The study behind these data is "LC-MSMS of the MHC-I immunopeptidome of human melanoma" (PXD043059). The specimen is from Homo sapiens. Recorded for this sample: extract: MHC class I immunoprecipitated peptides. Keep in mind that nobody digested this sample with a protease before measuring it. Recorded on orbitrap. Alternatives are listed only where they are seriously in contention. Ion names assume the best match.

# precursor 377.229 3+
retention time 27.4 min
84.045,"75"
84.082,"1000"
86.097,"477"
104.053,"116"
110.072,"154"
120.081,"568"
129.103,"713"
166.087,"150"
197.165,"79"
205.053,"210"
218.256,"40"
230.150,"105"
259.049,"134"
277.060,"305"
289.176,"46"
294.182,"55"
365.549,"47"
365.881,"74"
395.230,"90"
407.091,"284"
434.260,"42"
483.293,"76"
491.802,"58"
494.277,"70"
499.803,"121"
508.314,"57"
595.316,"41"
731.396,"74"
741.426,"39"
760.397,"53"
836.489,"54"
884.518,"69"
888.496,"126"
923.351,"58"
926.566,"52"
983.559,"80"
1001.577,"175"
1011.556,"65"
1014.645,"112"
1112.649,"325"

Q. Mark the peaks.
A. y1 at 166.087 | y2 at 294.182 | y3 at 395.230 | y4 at 508.314 | y6 at 760.397 | y7 at 888.496 | y8 at 1001.577 | y8-H2O at 983.559 | internal IKDH at 494.277 | K-NH3 immonium at 84.082 | L/I immonium at 86.097 | H immonium at 110.072 | F immonium at 120.081

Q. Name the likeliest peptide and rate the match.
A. KIKDHITKF
Est. probability: 99%

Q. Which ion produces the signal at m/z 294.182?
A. The peak at m/z 294.182 comes from y2, that is, the last 2 residues (KF), charge 1+.

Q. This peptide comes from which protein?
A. Centrosomal protein of 170 kDa protein B (CEP170B, Q9Y4F5), residues 282 to 290.

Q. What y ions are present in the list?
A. y1, y2, y3, y4, y6, y7 and y8.